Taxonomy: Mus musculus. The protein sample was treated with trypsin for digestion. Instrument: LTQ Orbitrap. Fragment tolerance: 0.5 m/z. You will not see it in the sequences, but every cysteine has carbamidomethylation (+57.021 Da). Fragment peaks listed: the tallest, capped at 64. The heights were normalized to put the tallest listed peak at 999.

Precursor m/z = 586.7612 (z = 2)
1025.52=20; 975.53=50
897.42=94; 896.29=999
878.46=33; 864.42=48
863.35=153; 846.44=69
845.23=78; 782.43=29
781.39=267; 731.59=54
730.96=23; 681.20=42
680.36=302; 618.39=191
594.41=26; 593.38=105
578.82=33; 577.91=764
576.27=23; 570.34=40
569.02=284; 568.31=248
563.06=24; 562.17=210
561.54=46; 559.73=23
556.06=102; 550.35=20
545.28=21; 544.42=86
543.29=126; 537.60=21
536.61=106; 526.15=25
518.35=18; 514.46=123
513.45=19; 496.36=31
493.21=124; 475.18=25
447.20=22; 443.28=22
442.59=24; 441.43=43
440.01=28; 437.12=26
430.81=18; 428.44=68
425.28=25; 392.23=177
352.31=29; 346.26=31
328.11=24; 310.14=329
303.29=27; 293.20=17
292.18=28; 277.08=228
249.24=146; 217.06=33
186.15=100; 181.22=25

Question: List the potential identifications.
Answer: FEDTSPADER(+6.02) [99%]

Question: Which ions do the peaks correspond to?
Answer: 896.29 (y8); 577.91 (p-H2O++); 310.14 (y2); 680.36 (y6); 781.39 (y7); 277.08 (b2); 562.17 (b5-H2O); 392.23 (b3); 863.35 (b8); 249.24 (a2); 493.21 (b4); 593.38 (y5); 897.42 (y8 iso1); 864.42 (b8 iso1); 681.20 (y6 iso1); 878.46 (y8-H2O); 496.36 (y4); 782.43 (y7 iso1); 292.18 (y2-H2O); 594.41 (y5 iso1); 475.18 (b4-H2O); 181.22 (y1); 425.28 (y3); 563.06 (b5-H2O iso1); 576.27 (y5-NH3); 1025.52 (y9)

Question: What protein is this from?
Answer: Heat shock protein 75 kDa, mitochondrial (Trap1, Q9CQN1), residues 566 to 575.